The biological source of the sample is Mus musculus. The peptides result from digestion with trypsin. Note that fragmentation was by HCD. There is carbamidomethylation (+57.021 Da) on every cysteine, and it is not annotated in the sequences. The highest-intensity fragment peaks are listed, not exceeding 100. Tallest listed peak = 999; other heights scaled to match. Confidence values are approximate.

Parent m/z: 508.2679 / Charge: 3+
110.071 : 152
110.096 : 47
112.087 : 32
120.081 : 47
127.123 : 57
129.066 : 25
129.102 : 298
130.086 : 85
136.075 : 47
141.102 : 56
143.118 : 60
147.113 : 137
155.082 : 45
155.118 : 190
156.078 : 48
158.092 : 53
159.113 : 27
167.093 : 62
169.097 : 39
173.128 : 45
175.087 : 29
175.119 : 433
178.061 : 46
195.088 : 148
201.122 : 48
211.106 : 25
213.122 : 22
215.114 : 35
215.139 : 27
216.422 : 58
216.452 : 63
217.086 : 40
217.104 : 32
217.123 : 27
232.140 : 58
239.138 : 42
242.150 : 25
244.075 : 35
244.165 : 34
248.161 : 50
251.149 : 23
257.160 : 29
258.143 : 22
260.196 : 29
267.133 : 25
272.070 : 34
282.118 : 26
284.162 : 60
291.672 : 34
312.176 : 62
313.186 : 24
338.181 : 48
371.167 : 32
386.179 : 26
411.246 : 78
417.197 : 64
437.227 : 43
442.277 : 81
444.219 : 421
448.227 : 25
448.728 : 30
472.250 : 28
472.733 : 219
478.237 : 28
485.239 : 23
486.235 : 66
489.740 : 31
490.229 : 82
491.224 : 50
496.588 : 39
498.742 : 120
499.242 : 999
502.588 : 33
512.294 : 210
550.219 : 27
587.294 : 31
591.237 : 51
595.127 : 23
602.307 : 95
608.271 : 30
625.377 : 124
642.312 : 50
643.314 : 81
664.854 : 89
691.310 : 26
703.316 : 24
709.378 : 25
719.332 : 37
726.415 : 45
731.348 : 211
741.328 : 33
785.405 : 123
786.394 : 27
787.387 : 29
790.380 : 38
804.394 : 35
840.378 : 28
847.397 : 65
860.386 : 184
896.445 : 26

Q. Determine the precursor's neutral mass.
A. The neutral mass is 1521.782 Da, from (m/z − 1.00728) × 3.

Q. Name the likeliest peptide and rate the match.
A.
* GHSKSIQCLTVHR, 99%

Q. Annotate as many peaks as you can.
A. 175.119 y1; 512.294 y4; 110.071 imm(H); 195.088 b2; 625.377 y5; 785.405 y6; 664.854 y11++; 411.246 y3; 312.176 y2; 167.093 a2; 158.092 y1-NH3; 338.181 int TVH; 502.588 precursor-NH3+++; 112.087 imm(R-NH3); 448.728 y7-NH3++; 896.445 y7-NH3; 282.118 b3; 448.227 y7-H2O++

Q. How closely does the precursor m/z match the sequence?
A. The deviation from the calculated m/z of 508.2684 is -1.0 ppm.